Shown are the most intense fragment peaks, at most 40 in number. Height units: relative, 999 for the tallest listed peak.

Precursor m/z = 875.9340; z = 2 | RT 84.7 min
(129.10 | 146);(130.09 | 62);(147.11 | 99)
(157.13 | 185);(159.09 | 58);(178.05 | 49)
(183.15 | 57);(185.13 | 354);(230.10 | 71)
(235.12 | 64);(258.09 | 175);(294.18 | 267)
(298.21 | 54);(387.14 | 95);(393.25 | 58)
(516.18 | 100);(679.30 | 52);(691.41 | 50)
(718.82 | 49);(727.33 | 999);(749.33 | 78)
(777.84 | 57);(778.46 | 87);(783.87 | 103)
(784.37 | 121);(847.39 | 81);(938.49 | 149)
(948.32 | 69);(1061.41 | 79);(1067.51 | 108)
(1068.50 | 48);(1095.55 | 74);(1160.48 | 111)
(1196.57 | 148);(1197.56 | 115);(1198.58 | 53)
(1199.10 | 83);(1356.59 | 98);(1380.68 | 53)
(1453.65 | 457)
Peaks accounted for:
y12^2 727.33
y12 1453.65
b2 185.13
y2 294.18
a2 157.13
internal PC[+57.0215] 258.09
y8 938.49
y10 1196.57
y1-H2O 129.10
y13^2 13C 784.37
y9 1067.51
y13^2 783.87
internal PC[+57.0215]EE 516.18
y1 147.11
y11 1356.59
internal PC[+57.0215]E 387.14
y7 778.46
internal PC[+57.0215]-CO 230.10
y1-NH3 130.09
y3 393.25
b3 298.21
y6 691.41
y12-NH3^2 718.82
Hits: {"ALLPC[+57.0215]EEC[+57.0215]SGQLVFK": "99%"}
Modifications: carbamidomethylation on C5 and carbamidomethylation on C8
Calculated monoisotopic mass: 1749.8430 Da
Intensity explained: 77%
Protein: Poly [ADP-ribose] polymerase 1 (PARP1, P09874)
Taxon: Homo sapiens
Measured neutral mass: 1749.853 Da
Residues whose order the peaks leave open: A1-L2, G10-L12

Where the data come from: Organism of origin: Homo sapiens. Sample conditions: treatment: SP1 motif DNA; method: label-free; reduction/alkylation: DTT and iodoacetamide. The fragmentation method was HCD.